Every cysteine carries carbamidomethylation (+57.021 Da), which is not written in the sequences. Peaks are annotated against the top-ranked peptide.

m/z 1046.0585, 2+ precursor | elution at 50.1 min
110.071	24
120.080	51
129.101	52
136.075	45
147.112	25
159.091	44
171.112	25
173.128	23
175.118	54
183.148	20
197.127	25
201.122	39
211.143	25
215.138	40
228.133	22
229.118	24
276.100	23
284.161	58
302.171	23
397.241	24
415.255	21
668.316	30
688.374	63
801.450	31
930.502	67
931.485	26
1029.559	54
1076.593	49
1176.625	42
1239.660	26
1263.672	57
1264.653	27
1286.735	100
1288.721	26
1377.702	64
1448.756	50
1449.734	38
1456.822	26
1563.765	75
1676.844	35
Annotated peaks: Imm-F = 120.080, int IG = 171.112, int SL-CO = 173.128, y(1)+ = 175.118, b(2)-H2O+ = 197.127, int SL = 201.122, b(2)+ = 215.138, int LD = 229.118, b(3)-H2O+ = 284.161, b(3)+ = 302.171, b(4)-H2O+ = 397.241, b(4)+ = 415.255, y(7)+ = 688.374, y(8)+ = 801.450, y(9)+ = 930.502, y(10)+ = 1029.559, y(11)+ = 1176.625, y(12)+ = 1263.672, y(13)+ = 1377.702, y(14)+ = 1448.756, y(15)+ = 1563.765, y(16)+ = 1676.844
Peptide call: ITSLLDANSFVEIGQGVTAR, probability 99%
PTMs: none
Precursor error: +0.8 ppm
Share of listed intensity explained: 60%
Backbone bonds with an ion: 13 of 19
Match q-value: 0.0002

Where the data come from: Recorded for this sample: organism: human gut metagenome; material: feces (ex vivo cultured gut microbiota). The peptides come from proteins digested with trypsin. Spectra from Orbitrap Exploris 480, fragmentation method HCD.